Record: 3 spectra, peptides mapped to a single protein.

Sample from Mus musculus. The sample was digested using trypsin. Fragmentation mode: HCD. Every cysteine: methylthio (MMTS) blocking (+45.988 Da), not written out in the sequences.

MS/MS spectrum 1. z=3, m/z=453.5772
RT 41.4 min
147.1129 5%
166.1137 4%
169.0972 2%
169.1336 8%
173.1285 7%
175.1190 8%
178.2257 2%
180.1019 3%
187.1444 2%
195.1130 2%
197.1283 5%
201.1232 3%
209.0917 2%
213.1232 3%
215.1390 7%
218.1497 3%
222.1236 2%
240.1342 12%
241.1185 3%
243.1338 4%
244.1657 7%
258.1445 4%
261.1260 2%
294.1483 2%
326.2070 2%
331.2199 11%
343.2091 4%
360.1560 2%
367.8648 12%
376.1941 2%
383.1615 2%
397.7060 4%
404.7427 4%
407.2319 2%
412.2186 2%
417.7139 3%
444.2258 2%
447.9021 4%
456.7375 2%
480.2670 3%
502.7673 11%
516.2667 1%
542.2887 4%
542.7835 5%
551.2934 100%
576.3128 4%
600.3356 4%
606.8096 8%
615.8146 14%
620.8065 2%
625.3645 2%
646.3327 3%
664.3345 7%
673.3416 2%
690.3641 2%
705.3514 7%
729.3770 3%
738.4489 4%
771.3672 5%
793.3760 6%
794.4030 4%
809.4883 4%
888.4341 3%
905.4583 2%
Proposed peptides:
#1 KEPVAGSPFDRR (99%)
Fragment ions: 175.1190 [y1]; 331.2199 [y2]; 166.1137 [y2^2]; 690.3641 [y5]; 417.7139 [y7^2]; 905.4583 [y8]; 502.7673 [y9^2]; 551.2934 [y10^2]; 367.8648 [y10^3]; 615.8146 [y11^2]; 258.1445 [b2]; 673.3416 [y5-NH3]; 888.4341 [y8-NH3]; 444.2258 [y8-H2O^2]; 542.2887 [y10-H2O^2]; 542.7835 [y10-NH3^2]; 606.8096 [y11-H2O^2]; 240.1342 [b2-H2O]; 241.1185 [b2-NH3]; 169.0972 [b3-H2O^2]; 447.9021 [precursor-NH3^3]; 169.1336 [int. PV-CO]; 197.1283 [int. PV]; 360.1560 [int. PFD]; 412.2186 [int. PVAGS]

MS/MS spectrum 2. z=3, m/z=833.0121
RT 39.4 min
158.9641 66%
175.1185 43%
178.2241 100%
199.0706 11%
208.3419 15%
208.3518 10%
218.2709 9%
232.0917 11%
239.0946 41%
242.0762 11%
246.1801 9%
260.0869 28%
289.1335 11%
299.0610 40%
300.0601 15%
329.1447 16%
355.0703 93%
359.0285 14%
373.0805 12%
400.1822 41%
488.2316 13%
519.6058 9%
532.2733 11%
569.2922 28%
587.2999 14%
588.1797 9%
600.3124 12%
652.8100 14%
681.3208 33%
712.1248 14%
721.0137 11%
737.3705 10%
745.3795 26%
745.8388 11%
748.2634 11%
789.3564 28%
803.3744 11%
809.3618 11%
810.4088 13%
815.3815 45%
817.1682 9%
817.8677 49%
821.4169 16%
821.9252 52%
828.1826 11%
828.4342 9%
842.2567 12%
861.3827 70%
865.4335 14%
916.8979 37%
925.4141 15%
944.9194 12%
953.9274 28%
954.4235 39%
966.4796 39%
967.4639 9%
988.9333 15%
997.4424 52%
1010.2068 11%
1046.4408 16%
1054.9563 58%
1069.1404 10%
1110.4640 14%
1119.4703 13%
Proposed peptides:
#1 DGSEDSGQSGSEGGSGHTGAHYVYR (99%)
Fragment ions: 175.1185 [y1]; 600.3124 [y4]; 737.3705 [y5]; 865.4335 [y7]; 966.4796 [y8]; 652.8100 [y12^2]; 681.3208 [y13^2]; 745.8388 [y14^2]; 789.3564 [y15^2]; 817.8677 [y16^2]; 861.3827 [y17^2]; 925.4141 [y18^2]; 953.9274 [y19^2]; 997.4424 [y20^2]; 1054.9563 [y21^2]; 1119.4703 [y22^2]; 260.0869 [b3]; 809.3618 [y16-NH3^2]; 916.8979 [y18-NH3^2]; 944.9194 [y19-H2O^2]; 988.9333 [y20-NH3^2]; 1046.4408 [y21-NH3^2]; 1110.4640 [y22-H2O^2]; 242.0762 [b3-H2O]; 232.0917 [a3]; 954.4235 [y19^2+i]

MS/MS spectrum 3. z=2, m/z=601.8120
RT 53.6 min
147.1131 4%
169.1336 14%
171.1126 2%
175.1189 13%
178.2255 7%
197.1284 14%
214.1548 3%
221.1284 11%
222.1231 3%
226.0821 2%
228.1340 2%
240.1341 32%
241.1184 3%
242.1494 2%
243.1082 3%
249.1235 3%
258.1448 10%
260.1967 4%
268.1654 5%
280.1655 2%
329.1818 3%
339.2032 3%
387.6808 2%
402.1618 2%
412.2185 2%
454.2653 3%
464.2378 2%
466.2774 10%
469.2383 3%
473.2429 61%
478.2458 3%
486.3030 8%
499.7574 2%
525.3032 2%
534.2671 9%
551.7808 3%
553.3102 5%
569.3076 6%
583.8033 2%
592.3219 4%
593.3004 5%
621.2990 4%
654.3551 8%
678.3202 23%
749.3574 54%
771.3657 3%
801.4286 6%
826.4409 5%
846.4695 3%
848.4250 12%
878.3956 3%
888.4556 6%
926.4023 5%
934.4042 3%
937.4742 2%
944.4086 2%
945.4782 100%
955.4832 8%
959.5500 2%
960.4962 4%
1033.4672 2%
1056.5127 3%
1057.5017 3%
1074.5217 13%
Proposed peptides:
#1 KEPVAGSPFDR (99%)
Fragment ions: 175.1189 [y1]; 534.2671 [y4]; 621.2990 [y5]; 678.3202 [y6]; 749.3574 [y7]; 848.4250 [y8]; 945.4782 [y9]; 473.2429 [y9^2]; 1074.5217 [y10]; 258.1448 [b2]; 454.2653 [b4]; 525.3032 [b5]; 464.2378 [y9-H2O^2]; 1056.5127 [y10-H2O]; 1057.5017 [y10-NH3]; 240.1341 [b2-H2O]; 241.1184 [b2-NH3]; 593.3004 [precursor-NH3^2]; 169.1336 [int. PV-CO]; 171.1126 [int. VA]; 197.1284 [int. PV]; 228.1340 [int. VAG]; 268.1654 [int. PVA]; 412.2185 [int. PVAGS]

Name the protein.
Hypermethylated in cancer 2 protein (Hic2, Q9JLZ6).

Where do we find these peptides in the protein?
KEPVAGSPFDR (343-353), KEPVAGSPFDRR (343-354), DGSEDSGQSGSEGGSGHTGAHYVYR (408-432).

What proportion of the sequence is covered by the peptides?
The protein has 619 residues and they cover 37 of them (6%).